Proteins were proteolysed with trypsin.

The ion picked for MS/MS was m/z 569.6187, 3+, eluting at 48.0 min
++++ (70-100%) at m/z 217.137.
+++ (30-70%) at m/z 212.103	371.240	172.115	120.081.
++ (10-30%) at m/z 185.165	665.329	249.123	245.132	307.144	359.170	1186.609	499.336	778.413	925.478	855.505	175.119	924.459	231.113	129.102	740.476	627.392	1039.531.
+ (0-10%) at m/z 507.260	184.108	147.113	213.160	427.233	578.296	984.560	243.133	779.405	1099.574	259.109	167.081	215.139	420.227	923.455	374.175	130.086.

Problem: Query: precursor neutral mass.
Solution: 1705.834 Da, the result of (m/z minus 1.00728) times 3.

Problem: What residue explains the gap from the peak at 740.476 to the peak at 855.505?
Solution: Subtraction gives 115.029, which matches the residue mass of aspartate (D) (115.027).

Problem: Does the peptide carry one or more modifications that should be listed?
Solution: No, there is none to report.

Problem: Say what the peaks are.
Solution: 175.119 [y1], 371.240 [y3], 499.336 [y4], 627.392 [y5], 740.476 [y6], 855.505 [y7], 1099.574 [y9], 1186.609 [y10], 245.132 [b2], 374.175 [b3], 779.405 [y13-H2O++], 217.137 [a2], 215.139 [IE-CO internal], 243.133 [IE internal], 120.081 [imm. F]

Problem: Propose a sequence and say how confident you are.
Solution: {"MIEFSDEDLQKPVR": "very strong, 99%"}